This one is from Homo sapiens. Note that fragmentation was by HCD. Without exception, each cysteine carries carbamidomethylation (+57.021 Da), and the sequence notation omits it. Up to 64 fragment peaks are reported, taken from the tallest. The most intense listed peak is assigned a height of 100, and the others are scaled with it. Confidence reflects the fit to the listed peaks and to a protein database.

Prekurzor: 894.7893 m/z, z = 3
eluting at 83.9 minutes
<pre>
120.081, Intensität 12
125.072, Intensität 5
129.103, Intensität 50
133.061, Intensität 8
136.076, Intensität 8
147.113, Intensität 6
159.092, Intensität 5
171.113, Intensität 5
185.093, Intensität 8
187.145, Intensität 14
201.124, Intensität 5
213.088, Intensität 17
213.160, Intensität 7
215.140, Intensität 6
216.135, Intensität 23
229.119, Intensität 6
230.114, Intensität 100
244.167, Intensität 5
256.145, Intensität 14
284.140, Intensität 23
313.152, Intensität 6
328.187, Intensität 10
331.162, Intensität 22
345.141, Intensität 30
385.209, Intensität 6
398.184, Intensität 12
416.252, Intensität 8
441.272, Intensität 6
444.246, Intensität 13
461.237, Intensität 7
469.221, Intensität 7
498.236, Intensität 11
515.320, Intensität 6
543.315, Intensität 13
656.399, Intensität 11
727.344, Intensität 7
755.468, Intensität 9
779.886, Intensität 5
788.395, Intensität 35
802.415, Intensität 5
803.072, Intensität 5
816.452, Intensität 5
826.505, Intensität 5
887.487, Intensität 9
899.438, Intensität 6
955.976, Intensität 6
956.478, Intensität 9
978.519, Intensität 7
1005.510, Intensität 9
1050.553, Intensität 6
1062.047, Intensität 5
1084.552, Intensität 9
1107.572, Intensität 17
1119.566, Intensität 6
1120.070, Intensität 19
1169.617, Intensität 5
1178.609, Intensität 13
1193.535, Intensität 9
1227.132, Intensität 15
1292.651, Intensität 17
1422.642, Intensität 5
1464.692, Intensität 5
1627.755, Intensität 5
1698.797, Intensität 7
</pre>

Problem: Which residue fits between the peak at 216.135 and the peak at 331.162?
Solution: The interval measures 115.027 and matches aspartate (D), residue mass 115.027.

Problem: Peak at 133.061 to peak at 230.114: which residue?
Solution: They sit 97.053 apart, and that matches proline (P) (residue mass 97.053).

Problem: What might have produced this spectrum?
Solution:
  SKDIVLVAYSALGSHREEPWVDPN (near certain, 99%)

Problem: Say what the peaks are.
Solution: y1 = 133.061; y2 = 230.114; y3 = 345.141; y6 = 727.344; y12 = 1422.642; b2 = 216.135; b3 = 331.162; b4 = 444.246; b5 = 543.315; b6 = 656.399; b7 = 755.468; b8 = 826.505; b18 2+ = 978.519; b21 2+ = 1169.617; b22 2+ = 1227.132; y2-NH3 = 213.088; b3-H2O = 313.152; a4 = 416.252; a5 = 515.320; internal VA = 171.113; internal DI-CO = 201.124; internal IV = 213.160; internal DI = 229.119; internal PW-CO = 256.145; internal PW = 284.140; internal DIV = 328.187; internal DIVL = 441.272; internal PWVD = 498.236; Y immonium = 136.076; W immonium = 159.092

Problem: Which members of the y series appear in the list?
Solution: y1, y2, y3, y6 and y12.

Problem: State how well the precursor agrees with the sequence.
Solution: Expected m/z 894.7889; deviation +0.4 ppm.